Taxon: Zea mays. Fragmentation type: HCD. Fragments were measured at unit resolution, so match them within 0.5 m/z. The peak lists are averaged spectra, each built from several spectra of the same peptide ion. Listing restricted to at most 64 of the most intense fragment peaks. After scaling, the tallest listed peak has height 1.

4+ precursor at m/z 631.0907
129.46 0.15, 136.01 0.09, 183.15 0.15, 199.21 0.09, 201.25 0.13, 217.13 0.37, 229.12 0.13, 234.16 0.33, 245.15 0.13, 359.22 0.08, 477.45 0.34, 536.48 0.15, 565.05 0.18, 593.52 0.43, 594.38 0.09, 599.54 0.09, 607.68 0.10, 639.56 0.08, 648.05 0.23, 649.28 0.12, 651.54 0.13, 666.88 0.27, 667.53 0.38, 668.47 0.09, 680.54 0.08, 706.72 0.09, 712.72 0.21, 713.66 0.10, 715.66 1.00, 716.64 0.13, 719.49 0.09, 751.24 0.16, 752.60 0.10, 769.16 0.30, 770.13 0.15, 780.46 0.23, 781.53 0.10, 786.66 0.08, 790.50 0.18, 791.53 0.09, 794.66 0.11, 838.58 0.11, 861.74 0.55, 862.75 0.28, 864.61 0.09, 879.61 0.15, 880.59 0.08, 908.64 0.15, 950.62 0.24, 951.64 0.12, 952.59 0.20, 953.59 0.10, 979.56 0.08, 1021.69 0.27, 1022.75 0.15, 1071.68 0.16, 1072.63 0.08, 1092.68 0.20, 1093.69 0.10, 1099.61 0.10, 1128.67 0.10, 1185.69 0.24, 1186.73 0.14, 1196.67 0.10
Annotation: 201.25: a2 | 229.12: b2 | 234.16: y2 | 477.45: y14^3 | 536.48: y10^2 | 565.05: y11^2 | 593.52: y12^2 | 666.88: y13^2 | 715.66: y14^2 | 719.49: y6 | 751.24: y15^2 | 780.46: b7 | 781.53: b7 13C | 786.66: y16^2 | 790.50: y7 | 791.53: y7 13C | 879.61: b8 | 880.59: b8 13C | 950.62: b9 | 1021.69: b10 | 1022.75: b10 13C | 1071.68: y10 | 1072.63: y10 13C | 1092.68: b11 | 1093.69: b11 13C | 1128.67: y11 | 1185.69: y12 | 1186.73: y12 13C
Peptide candidates:
* LDLSTHIVAAAPFGGPIAAVRDDSK (0.99)
Modifications: none; Formula: C112H181N31O35; Cleavages seen: 13 of 24; Order not fixed by the main ion series: L1-D2, L3-I7, P16-A18, V20-D23, S24-K25